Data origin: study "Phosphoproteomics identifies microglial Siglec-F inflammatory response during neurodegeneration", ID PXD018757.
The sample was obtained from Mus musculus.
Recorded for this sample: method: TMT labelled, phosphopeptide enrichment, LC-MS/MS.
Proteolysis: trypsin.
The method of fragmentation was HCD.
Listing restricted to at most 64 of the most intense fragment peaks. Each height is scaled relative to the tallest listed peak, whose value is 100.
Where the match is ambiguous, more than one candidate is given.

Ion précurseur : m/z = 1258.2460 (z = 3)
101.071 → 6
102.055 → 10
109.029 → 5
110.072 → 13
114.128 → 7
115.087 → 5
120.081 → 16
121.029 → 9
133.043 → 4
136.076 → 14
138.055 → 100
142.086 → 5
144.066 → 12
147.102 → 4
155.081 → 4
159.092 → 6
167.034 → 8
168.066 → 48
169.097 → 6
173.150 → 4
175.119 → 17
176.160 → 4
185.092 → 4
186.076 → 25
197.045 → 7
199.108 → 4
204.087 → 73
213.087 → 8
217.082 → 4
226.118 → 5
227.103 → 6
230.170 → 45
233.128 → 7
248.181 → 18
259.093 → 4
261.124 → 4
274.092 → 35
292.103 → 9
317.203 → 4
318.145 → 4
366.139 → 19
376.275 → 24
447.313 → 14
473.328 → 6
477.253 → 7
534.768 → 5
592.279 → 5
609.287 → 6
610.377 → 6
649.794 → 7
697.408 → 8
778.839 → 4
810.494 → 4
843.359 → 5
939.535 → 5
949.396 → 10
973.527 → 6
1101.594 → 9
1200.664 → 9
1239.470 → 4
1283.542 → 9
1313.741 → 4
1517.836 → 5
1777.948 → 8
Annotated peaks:
ion	m/z
y1	175.119
y9	973.527
y10	1101.594
y11	1200.664
y12	1313.741
y14	1517.836
y16	1777.948
b1	317.203
b7-H3PO4++	477.253
b8-H3PO4++	534.768
b9-H3PO4++	592.279
b10-H3PO4++	649.794
b12-H3PO4++	778.839
b13-H3PO4++	843.359
b15-H3PO4++	949.396
imm(Q)	101.071
imm(E)	102.055
imm(F)	120.081
imm(Y)	136.076
whole tag	230.170
Top candidate: (tmt)-SQGPRDT(ph)DDDEEEPDPYGFIVQTAEIAEIAR
ID confidence: 55%
Runners-up: (tmt)-S(ph)QGPRDTDDDEEEPDPYGFIVQTAEIAEIAR (35%)
Same sequence; the site is what is uncertain.
Protein: Centrosomal protein of 170 kDa protein B (Cep170b, Q80U49); Organism: Mus musculus; Precursor neutral mass: 3771.716 Da